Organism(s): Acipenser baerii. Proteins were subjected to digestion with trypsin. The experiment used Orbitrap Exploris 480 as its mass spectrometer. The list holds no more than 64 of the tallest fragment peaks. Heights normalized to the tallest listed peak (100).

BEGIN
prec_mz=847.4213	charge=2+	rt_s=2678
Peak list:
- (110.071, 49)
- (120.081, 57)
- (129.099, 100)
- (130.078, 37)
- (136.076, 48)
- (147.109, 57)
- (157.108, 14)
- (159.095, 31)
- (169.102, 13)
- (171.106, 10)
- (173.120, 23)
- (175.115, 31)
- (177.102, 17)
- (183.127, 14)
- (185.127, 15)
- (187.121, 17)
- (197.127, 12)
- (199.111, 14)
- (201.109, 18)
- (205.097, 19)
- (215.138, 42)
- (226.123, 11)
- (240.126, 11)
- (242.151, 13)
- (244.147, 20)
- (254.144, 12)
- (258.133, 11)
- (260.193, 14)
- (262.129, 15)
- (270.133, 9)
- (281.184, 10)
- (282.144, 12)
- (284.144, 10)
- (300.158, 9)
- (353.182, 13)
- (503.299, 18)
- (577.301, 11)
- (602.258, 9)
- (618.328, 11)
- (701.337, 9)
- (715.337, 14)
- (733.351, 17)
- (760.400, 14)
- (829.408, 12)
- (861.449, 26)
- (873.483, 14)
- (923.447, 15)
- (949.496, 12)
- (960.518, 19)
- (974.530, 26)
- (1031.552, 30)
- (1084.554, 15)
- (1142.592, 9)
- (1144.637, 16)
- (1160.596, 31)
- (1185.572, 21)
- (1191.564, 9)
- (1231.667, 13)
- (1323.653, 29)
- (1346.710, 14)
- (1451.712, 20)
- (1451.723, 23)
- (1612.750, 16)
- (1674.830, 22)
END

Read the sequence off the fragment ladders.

The neutral mass is 1692.828 Da for the 2+ precursor at m/z 847.4213.

y-ion ladder, read starting at the C-terminus, from H2O plus a proton (19.018):
y2 260.193: +241.175 = a gap that may be K + L/I (this step gives no order)
y4 503.299: +243.106 = a gap that may be D + K, or G + W (this step gives no order)
y5 618.328: +115.029 = D
y6 733.351: +115.023 = D
y7 861.449: +128.098 = K
y8 960.518: +99.069 = V
y9 1031.552: +71.034 = A
y10 1160.596: +129.044 = E
y11 1323.653: +163.057 = Y
y ion 1451.712: +128.059 = a gap that may be Q, or A + G (this step gives no order)
From the last y ion to the intact peptide (MH+): 242.12 = a gap that may be E + L/I, or K + N (this step gives no order)

b fragments, read from the N-terminus, starting with one proton (1.007):
b ion 300.158: +299.151 = a gap that may be L/I + W (this step gives no order)
b ion 1191.564: +891.406 = a gap of unknown composition

The complement of y 1451.712 lies 57.03 from b 300.158: G
The complement of y 1323.653 lies 71.03 from b 300.158: A

These steps get as far as (242.12 Da)GAYEAVKDD(243.106 Da)(241.175 Da), leaving the gaps open.

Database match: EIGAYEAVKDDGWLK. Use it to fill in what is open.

The gap of 242.12 is EI, calculated 242.127.
The gap of 243.106 is GW, calculated 243.101.
The gap of 241.175 is LK, calculated 241.179.
Whole peptide: calculated 1692.836 Da, measured 1692.828.

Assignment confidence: confident
Identified fragments: 136.08 immonium Y, 215.14 a2, 242.15 IGA internal, 260.19 y2, 282.14 b3-H2O, 300.16 b3, 353.18 b4-H2O, 503.30 y4, 618.33 y5, 715.34 y6-H2O, 733.35 y6, 861.45 y7, 960.52 y8, 1031.55 y9, 1142.59 y10-H2O, 1160.60 y10, 1191.56 b11, 1323.65 y11, 1451.71 y13